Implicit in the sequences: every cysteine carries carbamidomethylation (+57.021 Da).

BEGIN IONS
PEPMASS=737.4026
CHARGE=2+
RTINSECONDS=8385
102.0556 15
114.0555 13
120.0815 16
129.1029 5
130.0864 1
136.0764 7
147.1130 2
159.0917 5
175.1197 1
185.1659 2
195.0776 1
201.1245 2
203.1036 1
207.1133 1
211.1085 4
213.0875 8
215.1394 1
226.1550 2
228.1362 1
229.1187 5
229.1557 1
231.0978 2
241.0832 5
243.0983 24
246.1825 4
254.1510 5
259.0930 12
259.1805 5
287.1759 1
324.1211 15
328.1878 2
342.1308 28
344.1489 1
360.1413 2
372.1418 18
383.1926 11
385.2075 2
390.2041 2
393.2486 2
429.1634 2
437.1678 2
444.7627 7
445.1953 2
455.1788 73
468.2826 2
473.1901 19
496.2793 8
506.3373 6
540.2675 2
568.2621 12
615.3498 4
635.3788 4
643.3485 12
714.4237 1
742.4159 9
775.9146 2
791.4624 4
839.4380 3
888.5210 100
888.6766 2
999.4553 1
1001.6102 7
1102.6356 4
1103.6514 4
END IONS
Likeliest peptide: [+42.0106]-AEETIPGVELFVK, very high
PTMs: acetylation on the N-terminus | Intensity explained: 84% | Bond coverage: 11 of 12 | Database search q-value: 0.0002 | Observed mass: 1472.791 Da | Order taken from the database: G7-V8
Fragment ions: 888.5210 = y8; 455.1788 = b4-H2O; 342.1308 = internal EET-H2O; 243.0983 = b2; 473.1901 = b4; 372.1418 = b3; 120.0815 = Imm-F; 102.0556 = Imm-E; 114.0555 = b1; 259.0930 = internal EE; 568.2621 = b5-H2O; 643.3485 = internal PGVELF; 383.1926 = internal PGVE; 213.0875 = internal ET-H2O; 496.2793 = internal PGVEL; 1001.6102 = y9; 444.7627 = y8 2+; 506.3373 = y4; 254.1510 = internal PGV; 241.0832 = internal EE-H2O; 229.1187 = internal VE; 129.1029 = y1-H2O; 791.4624 = y7; 635.3788 = y5; 246.1825 = y2; 211.1085 = internal VE-H2O; 147.1130 = y1; 445.1953 = a4; 390.2041 = internal ELF; 393.2486 = y3; 231.0978 = internal ET; 360.1413 = internal EET; 201.1245 = internal VE-CO; 215.1394 = internal TI; 229.1557 = y2-NH3; 130.0864 = y1-NH3; 344.1489 = a3; 203.1036 = internal ET-CO

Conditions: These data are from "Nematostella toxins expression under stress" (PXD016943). The biological source of the sample is Nematostella vectensis. Protease for the digest: trypsin. Data were collected with HCD fragmentation on Q Exactive.